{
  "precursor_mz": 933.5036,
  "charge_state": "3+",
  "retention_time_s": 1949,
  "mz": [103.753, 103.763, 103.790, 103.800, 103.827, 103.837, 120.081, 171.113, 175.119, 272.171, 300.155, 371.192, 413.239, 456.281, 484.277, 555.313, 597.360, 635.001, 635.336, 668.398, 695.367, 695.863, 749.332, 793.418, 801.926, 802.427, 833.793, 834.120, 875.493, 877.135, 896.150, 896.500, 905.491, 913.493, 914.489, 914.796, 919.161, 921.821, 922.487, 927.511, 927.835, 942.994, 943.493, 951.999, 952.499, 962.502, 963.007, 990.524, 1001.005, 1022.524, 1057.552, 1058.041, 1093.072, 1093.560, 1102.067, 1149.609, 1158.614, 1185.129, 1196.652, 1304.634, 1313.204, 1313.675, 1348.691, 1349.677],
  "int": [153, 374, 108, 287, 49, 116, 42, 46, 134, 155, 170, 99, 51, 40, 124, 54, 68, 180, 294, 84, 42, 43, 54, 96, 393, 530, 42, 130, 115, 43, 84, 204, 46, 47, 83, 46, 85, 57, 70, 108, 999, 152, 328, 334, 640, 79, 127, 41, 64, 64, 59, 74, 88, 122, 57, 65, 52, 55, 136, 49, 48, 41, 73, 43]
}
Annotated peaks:
mz,ion
175.119,y1
875.493,y8
990.524,y9
695.367,y12 2+
801.926,y14 2+
951.999,y17 2+
171.113,b2
300.155,b3
413.239,b4
484.277,b5
597.360,b6
668.398,b7
1196.652,b12
962.502,b18 2+
793.418,y14-NH3 2+
914.489,y16-H2O 2+
942.994,y17-H2O 2+
943.493,y17-NH3 2+
1001.005,y18-NH3 2+
1149.609,y21-NH3 2+
1185.129,y22-NH3 2+
456.281,a5
371.192,int(GELA)
695.863,y12 2+ iso1
802.427,y14 2+ iso1
952.499,y17 2+ iso1
963.007,b18 2+ iso1
ID: IGELALALDGKDGRGWRDTAIQSLSR
Est. probability: 0.90
Calculated monoisotopic mass: 2797.4835 Da
Intensity explained: 47%
Bond coverage: 12 of 25
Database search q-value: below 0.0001
Source protein: Sel1 domain protein repeat-containing protein (Amuc_2163, B2UPU2)
Species: Akkermansia muciniphila
Stretches of unproven order: I1-G2, L8-D9, G10-D12, G13-R14, G15-R17, T19-S25

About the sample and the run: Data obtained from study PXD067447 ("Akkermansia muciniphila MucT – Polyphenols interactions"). The sample was sourced from Akkermansia muciniphila ATCC BAA-835. Recorded for this sample: strain: MucT (ATCC BAA-835); material: cells; medium: basal medium; treatment: vehicle control; time: 21 h. The proteins had been digested by trypsin. Fragment spectra were generated by HCD and measured on Orbitrap Exploris 480.